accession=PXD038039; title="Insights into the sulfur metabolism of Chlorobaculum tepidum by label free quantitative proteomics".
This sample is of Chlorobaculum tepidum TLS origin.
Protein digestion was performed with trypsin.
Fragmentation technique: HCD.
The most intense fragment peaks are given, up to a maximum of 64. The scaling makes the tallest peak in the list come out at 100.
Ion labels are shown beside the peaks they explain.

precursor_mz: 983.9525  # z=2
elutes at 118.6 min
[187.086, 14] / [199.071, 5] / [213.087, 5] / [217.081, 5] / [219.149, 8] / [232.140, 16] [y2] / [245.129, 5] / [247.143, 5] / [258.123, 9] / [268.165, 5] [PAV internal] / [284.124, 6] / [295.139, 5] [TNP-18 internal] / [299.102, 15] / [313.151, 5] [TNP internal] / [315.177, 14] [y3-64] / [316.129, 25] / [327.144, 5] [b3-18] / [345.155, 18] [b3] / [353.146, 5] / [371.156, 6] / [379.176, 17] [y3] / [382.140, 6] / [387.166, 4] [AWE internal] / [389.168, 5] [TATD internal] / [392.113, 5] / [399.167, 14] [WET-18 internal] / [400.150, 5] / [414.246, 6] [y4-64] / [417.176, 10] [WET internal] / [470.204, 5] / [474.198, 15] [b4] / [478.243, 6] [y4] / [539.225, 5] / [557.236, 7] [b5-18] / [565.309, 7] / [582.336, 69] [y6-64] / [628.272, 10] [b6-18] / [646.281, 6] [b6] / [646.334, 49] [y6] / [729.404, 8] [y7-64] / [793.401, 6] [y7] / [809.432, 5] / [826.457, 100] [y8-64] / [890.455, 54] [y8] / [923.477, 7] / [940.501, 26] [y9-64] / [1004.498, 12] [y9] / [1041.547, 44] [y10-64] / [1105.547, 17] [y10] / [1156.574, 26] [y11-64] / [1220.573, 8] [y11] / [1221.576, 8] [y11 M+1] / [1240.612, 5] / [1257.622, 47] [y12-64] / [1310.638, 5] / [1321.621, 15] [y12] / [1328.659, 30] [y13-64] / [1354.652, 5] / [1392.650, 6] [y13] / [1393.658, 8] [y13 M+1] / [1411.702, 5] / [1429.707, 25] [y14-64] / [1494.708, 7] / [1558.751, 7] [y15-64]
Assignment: SAWETATDTNPFPAVM(+15.99)GR, high
Mods: oxidation on M16; Molecular formula: C85H127N23O29S; Calculated monoisotopic mass: 1965.8891 Da; Share of listed intensity explained: 80%; Bond coverage: 13 of 17; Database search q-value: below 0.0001; Measured neutral mass: 1965.890 Da